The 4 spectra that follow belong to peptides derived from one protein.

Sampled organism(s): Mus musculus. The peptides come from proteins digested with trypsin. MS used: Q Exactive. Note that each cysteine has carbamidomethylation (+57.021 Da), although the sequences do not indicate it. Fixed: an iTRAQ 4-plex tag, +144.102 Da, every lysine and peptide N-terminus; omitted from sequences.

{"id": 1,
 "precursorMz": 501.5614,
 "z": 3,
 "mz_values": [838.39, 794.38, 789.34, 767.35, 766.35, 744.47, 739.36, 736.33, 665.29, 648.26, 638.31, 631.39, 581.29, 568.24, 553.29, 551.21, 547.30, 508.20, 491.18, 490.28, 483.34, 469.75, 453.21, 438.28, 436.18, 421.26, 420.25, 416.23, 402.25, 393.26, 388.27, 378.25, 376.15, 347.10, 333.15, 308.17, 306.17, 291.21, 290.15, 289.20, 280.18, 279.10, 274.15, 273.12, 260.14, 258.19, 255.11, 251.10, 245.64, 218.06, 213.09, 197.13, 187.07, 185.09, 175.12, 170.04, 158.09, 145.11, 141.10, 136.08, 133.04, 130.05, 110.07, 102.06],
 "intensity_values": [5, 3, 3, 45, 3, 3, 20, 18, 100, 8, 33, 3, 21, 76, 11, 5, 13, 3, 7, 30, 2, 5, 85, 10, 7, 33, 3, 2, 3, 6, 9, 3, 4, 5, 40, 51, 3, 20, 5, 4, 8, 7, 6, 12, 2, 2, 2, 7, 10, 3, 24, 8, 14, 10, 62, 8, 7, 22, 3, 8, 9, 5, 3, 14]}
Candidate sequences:
- YICGEAPDYDR (0.99)
Ion assignments:
y5: 665.29
y3: 453.21
y4: 568.24
y1: 175.12
b1: 308.17
b5: 767.35
y5^2: 333.15
b2: 421.26
b4: 638.31
internal-PD: 213.09
intact tag: 145.11
b3: 581.29
a5: 739.36
y6: 736.33
internal-GE: 187.07
imm(E): 102.06
y2-17: 273.12
a3: 553.29
internal-PD-28: 185.09
imm(C(cam)): 133.04
a1: 280.18
y5-17: 648.26
imm(Y): 136.08
internal-DY-28: 251.10
internal-PDYD: 491.18
y3-17: 436.18
internal-DY: 279.10
y1-17: 158.09
a2: 393.26
b6: 838.39
y4-17: 551.21
internal-CGE: 347.10
y2: 290.15
internal-PDY: 376.15
internal-CG: 218.06

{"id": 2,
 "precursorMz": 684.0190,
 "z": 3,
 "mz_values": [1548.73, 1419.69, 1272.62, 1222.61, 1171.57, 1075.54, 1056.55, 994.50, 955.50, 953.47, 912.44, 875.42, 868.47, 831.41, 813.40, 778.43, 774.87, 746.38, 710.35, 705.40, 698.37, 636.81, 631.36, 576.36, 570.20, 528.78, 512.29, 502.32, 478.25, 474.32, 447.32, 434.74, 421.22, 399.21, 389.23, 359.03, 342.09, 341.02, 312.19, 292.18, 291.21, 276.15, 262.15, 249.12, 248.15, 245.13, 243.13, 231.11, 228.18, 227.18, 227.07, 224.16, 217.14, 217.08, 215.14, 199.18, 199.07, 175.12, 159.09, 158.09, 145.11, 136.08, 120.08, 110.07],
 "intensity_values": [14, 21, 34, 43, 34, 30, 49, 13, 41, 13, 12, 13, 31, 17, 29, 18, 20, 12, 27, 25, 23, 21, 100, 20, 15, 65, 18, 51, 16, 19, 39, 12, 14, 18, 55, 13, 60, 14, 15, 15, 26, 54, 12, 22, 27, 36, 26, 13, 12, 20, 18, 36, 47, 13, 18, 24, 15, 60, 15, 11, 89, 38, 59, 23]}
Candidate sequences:
- MLLEFTDTSYEEKR (0.99)
Ion assignments:
b4: 631.36
intact tag: 145.11
y7^2: 528.78
y1: 175.12
imm(F): 120.08
b2: 389.23
b1: 276.15
b3: 502.32
y7: 1056.55
y6: 955.50
y2: 447.32
imm(Y): 136.08
y2^2: 224.16
y8: 1171.57
y9: 1272.62
y5: 868.47
a1: 248.15
y10^2: 710.35
internal-LE: 243.13
y4: 705.40
internal-LL-28: 199.18
internal-FT: 249.12
y10: 1419.69
y9^2: 636.81
y11^2: 774.87
y3: 576.36
internal-LL: 227.18
a3: 474.32
internal-LE-28: 215.14
b5: 778.43
y12^2: 831.41
y6^2: 478.25
internal-TD-18: 199.07
y11: 1548.73
b7: 994.50
internal-TD: 217.08
internal-FT-18: 231.11
y5^2: 434.74
y1-17: 158.09

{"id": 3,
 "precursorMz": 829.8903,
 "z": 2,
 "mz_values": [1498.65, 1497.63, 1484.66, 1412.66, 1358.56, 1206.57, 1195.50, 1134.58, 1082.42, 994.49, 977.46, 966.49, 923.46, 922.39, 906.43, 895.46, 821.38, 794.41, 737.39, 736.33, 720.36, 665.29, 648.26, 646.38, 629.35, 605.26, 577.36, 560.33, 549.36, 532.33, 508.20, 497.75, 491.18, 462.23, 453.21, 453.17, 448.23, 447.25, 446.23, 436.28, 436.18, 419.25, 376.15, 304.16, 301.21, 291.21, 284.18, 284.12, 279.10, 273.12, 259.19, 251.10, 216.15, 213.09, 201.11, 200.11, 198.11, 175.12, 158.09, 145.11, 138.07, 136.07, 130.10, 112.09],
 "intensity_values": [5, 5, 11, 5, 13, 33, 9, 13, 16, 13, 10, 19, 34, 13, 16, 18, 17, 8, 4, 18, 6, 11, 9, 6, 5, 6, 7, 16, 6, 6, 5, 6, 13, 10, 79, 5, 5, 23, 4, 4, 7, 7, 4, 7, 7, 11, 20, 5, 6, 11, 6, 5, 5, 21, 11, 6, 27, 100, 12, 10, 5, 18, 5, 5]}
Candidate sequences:
- RYICGEAPDYDR (0.99)
Ion assignments:
y1: 175.12
y3: 453.21
b6: 923.46
b9: 1206.57
b2-17: 447.25
internal-PD: 213.09
a7: 966.49
y6: 736.33
imm(Y): 136.07
a6: 895.46
precursor-17^2: 821.38
b3-17: 560.33
b6-17: 906.43
y9: 1082.42
internal-PDYD: 491.18
b7: 994.49
y11: 1358.56
y8: 922.39
y1-17: 158.09
y2-17: 273.12
y5: 665.29
b11: 1484.66
b6^2: 462.23
b7-17: 977.46
intact tag: 145.11
y5-17: 648.26
y10: 1195.50
b5: 794.41
y3-17: 436.18
b3: 577.36
b1: 301.21
internal-DY: 279.10
b7^2: 497.75
b4-17: 720.36
a3: 549.36
internal-APD: 284.12
internal-DY-28: 251.10
imm(R-17): 112.09
internal-PDY: 376.15
a2: 436.28
b4: 737.39

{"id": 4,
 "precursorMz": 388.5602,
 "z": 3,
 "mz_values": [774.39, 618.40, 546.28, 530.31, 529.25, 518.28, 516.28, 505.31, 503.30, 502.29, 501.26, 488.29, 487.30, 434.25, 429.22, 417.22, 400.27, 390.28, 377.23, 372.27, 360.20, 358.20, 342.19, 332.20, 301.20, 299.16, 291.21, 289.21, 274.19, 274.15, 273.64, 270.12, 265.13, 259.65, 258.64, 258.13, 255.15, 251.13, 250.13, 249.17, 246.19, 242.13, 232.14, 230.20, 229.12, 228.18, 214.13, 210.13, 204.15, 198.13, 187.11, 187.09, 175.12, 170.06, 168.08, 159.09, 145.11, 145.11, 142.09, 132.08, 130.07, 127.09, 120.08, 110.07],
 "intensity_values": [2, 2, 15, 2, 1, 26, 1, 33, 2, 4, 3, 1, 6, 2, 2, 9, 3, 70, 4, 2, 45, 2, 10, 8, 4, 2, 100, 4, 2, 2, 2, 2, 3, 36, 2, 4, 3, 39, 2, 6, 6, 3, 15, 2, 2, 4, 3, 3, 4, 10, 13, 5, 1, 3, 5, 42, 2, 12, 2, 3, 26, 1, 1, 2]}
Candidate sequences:
- SQWLDVK (0.99)
Ion assignments:
y1: 291.21
y2: 390.28
b2: 360.20
imm(W): 159.09
y3: 505.31
a3: 518.28
b1: 232.14
b3: 546.28
intact tag: 145.11
b2-18: 342.19
a2: 332.20
y3-18: 487.30
a1: 204.15
b5: 774.39
internal-LD: 229.12
y2-18: 372.27
y4: 618.40
y1-17: 274.19
b3-17: 529.25
y3-17: 488.29

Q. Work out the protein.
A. Glutathione S-transferase Mu 5 (Gstm5, P48774).

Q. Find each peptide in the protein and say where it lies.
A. MLLEFTDTSYEEKR (22-35), RYICGEAPDYDR (35-46), YICGEAPDYDR (36-46), SQWLDVK (47-53).

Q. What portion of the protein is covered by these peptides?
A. 32 of 224 residues, which is 14%.